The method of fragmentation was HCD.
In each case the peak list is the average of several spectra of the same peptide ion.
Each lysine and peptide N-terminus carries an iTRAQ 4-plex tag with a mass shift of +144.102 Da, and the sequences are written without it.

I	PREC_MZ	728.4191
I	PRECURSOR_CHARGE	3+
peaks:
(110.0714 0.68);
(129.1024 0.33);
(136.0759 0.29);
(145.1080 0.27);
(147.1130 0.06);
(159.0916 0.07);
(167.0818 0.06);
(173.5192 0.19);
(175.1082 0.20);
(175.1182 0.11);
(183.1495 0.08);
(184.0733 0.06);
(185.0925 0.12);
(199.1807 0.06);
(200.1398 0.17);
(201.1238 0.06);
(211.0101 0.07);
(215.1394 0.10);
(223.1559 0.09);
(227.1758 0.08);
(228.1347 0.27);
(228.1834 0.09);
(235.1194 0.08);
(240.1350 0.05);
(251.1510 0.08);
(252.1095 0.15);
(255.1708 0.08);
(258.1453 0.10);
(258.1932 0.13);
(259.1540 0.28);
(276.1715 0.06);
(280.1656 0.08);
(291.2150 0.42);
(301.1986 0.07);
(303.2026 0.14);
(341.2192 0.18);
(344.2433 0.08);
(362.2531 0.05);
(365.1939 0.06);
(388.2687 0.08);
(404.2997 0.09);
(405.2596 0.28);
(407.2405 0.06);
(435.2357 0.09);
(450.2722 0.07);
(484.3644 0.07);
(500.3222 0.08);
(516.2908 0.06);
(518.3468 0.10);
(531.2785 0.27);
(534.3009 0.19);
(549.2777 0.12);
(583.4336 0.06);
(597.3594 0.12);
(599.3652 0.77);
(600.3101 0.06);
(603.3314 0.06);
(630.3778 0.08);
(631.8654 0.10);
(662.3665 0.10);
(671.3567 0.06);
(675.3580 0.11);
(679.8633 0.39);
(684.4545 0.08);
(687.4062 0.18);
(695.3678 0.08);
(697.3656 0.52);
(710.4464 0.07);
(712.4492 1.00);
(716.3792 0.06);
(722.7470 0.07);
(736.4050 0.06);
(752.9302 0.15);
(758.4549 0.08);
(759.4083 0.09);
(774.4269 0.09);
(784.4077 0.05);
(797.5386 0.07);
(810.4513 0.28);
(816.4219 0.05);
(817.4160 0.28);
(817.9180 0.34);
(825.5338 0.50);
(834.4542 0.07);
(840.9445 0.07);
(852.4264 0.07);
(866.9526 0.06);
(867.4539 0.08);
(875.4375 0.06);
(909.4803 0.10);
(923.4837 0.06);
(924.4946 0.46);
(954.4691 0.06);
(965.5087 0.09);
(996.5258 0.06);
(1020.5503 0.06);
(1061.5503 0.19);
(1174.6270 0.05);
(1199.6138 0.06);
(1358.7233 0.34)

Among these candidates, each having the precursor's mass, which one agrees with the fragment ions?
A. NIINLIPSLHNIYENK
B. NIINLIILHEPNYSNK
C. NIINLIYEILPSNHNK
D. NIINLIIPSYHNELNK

NIINLIPSLHNIYENK, listed as A.

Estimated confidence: 0.99
Identified fragments: immonium H 110.0714 | immonium Y 136.0759 | cleaved tag 145.1080 | int. PS-H2O 167.0818 | int. PS 185.0925 | int. II-CO 199.1807 | int. IN-CO 200.1398 | int. SL 201.1238 | int. LH-CO 223.1559 | int. II 227.1758 | int. IN 228.1347 | int. LH 251.1510 | int. HN 252.1095 | b1 259.1540 | y1 291.2150 | int. IIN 341.2192 | a2 344.2433 | int. LHN 365.1939 | y2 405.2596 | int. PSLH 435.2357 | y3-H2O 516.2908 | y7 2+ 531.2785 | y3 534.3009 | int. PSLHN 549.2777 | b4 599.3652 | b10 2+ 630.3778 | int. PSLHNI 662.3665 | y10-NH3 2+ 671.3567 | y10 2+ 679.8633 | a5 684.4545 | b11 2+ 687.4062 | y4 697.3656 | b5 712.4492 | parent-NH3 3+ 722.7470 | y11 2+ 736.4050 | a6 797.5386 | y5 810.4513 | b6 825.5338 | y6 924.4946 | y7 1061.5503 | y8 1174.6270 | y10 1358.7233